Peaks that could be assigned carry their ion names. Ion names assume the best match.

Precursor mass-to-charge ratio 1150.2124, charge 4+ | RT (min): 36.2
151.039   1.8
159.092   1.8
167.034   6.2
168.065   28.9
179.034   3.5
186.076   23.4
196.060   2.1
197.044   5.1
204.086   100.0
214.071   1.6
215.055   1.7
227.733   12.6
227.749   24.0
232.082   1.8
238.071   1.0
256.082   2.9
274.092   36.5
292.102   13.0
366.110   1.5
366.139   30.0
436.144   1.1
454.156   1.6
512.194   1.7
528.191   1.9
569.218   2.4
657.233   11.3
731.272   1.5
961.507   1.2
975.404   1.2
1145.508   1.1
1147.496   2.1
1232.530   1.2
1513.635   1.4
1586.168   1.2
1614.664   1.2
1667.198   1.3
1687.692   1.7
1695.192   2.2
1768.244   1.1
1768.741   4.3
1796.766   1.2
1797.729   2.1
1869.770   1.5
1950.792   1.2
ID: none found
Neutral mass: 4596.820 Da

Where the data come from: Enzymatic digestion was performed using trypsin. Frag. method: HCD.